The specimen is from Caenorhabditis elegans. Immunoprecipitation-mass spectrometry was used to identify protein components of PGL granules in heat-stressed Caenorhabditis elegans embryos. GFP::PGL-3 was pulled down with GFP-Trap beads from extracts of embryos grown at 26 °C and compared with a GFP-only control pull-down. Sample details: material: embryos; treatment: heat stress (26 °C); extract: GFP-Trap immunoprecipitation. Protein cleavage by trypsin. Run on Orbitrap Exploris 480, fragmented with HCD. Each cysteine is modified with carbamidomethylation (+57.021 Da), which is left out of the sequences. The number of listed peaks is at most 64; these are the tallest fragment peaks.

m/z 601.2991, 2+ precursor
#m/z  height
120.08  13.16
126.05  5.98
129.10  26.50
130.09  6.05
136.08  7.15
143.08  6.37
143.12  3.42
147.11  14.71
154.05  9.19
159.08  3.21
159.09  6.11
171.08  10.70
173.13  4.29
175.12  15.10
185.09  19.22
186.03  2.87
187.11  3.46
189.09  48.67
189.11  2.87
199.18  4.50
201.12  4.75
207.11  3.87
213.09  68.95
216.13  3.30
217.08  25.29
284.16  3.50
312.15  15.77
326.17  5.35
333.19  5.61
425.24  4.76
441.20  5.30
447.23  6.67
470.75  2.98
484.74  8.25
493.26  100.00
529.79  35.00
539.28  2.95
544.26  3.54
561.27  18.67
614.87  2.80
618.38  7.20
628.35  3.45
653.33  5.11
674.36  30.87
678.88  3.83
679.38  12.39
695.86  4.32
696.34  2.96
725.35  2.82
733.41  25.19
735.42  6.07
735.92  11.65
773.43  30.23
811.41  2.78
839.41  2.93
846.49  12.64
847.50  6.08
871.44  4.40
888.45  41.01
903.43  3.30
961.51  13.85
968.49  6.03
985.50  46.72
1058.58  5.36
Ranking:
- SEPDVLNNWK	0.90
PTMs: none
Chemical formula: C53H80N14O18
Precursor error: +5.1 ppm
Intensity explained: 63%
Backbone bonds with an ion: 8 of 9
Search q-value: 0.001
From protein: Calponin homology domain-containing protein (ebp-2, Q9XXA2)
Location: 66-75
Residues whose order the peaks leave open: S1-E2
Peak labels: y8^2 493.26; int. PD 213.09; a2 189.09; y8 985.50; y7 888.45; y5 674.36; y6 773.43; y1-18 129.10; b2 217.08; int. PD-28 185.09; y4 561.27; int. PDV 312.15; y1 147.11; y8-17^2 484.74; y3 447.23; immonium W 159.09; y1-17 130.09; y2 333.19; int. PDVLN 539.28